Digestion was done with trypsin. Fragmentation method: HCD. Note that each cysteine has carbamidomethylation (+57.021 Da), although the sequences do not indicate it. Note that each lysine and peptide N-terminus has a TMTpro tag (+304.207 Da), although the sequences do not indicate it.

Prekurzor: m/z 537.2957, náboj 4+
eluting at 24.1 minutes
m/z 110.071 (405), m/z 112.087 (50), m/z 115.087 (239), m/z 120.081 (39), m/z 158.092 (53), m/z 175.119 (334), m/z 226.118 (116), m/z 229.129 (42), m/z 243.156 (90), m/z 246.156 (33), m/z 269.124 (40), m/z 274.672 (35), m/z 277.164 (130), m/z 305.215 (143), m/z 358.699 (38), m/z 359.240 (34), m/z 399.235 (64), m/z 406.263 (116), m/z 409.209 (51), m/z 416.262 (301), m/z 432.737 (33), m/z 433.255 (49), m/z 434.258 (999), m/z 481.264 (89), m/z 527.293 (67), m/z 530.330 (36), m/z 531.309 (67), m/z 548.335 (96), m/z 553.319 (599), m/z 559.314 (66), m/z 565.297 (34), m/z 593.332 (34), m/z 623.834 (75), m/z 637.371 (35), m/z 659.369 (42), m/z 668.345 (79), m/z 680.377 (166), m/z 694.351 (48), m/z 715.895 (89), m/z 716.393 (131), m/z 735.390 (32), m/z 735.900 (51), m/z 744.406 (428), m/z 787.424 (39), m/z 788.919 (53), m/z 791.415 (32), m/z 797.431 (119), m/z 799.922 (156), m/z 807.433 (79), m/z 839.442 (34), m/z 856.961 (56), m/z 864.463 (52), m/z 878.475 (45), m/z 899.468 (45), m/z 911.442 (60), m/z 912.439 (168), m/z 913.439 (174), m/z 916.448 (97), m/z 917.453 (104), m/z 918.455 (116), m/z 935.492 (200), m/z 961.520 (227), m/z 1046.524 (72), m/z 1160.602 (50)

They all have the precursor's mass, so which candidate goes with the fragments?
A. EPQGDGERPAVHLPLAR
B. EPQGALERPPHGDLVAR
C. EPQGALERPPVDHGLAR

Best fit: C
Per candidate, the matched b and y ions number 10 for A, 18 for B and 24 for C.

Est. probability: 0.99
Peak identities: 434.258 b1, 553.319 y5, 744.406 y14^2+, 110.071 immonium H, 175.119 y1, 416.262 y4, 961.520 y9, 680.377 y12^2+, 799.922 y15-NH3^2+, 305.215 whole tag, 716.393 b4, 277.164 y5^2+, 797.431 b12^2+, 226.118 int. PQ, 406.263 a1, 481.264 y9^2+, 715.895 y13^2+, 668.345 y6, 623.834 y11^2+, 531.309 b2, 559.314 y10^2+, 399.235 y4-NH3, 856.961 y16^2+, 788.919 b12-NH3^2+, 158.092 y1-NH3, 864.463 y8, 735.900 y14-NH3^2+, 409.209 int. PPVD, 112.087 immonium R-NH3, 659.369 b3, 229.129 y2-NH3, 787.424 b5, 359.240 y3, 593.332 b8^2+, 432.737 y8^2+, 246.156 y2